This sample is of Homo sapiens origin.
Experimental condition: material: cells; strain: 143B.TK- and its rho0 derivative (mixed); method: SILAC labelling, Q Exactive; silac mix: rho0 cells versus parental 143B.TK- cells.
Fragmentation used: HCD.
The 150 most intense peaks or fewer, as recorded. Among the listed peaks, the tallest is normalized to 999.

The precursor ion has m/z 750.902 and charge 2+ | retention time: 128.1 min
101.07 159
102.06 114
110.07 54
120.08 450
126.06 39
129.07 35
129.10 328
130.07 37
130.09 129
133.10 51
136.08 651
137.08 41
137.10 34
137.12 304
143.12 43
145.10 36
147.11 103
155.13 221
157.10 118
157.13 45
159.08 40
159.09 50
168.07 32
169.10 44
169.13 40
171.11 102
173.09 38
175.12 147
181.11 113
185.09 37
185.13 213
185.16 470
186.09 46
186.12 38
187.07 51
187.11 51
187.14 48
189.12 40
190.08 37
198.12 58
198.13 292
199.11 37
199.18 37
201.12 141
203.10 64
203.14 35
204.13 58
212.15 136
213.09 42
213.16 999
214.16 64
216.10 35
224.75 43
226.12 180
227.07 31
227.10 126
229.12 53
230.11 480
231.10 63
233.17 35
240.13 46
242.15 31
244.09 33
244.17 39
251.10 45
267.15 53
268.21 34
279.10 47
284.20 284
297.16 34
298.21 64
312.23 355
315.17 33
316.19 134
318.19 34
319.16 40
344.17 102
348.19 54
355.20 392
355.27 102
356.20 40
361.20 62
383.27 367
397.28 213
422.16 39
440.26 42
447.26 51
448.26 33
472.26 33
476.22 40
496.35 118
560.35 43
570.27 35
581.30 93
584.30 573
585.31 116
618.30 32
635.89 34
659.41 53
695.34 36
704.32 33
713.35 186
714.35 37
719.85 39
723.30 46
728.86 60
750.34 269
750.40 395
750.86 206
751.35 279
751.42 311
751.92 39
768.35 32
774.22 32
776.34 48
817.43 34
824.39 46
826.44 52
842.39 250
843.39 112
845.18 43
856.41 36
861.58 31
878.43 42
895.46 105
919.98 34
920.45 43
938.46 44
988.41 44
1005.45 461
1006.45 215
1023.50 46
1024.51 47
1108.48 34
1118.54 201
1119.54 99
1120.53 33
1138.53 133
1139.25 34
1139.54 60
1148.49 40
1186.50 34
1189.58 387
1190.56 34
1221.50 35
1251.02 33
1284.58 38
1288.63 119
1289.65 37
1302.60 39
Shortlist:
1. VLVALYEEPEKPN - high
Molecular formula: C69H109N15O22
Monoisotopic mass: 1499.7872 Da
Matched intensity: 50%
Backbone bonds with an ion: 8 of 12
Source protein: c-Myc-binding protein (MYCBP, Q99417)
Organism: Homo sapiens
Marked peaks:
E immonium 102.06
Y immonium 136.08
Y immonium 13C 137.08
int. VA-CO 143.12
int. AL-CO 157.13
int. VA 171.11
int. AL 185.13
a2 185.16
int. EP-CO 199.11
y2-NH3 213.09
b2 213.16
b2 13C 214.16
int. EP 227.10
y2 230.11
int. LVA 284.20
b3 312.23
int. ALY 348.19
int. PEK 355.20
a4 355.27
int. PEK 13C 356.20
b4 383.27
int. LVAL 397.28
int. YEE 422.16
int. VALY 447.26
b5 496.35
y5 584.30
y5 13C 585.31
b6 659.41
y6-H2O 695.34
y6 713.35
y6 13C 714.35
y7-H2O 824.39
y7 842.39
y7 13C 843.39
y8 1005.45
y8 13C 1006.45
y9 1118.54
y9 13C 1119.54
y9 13C2 1120.53
y10 1189.58
y11 1288.63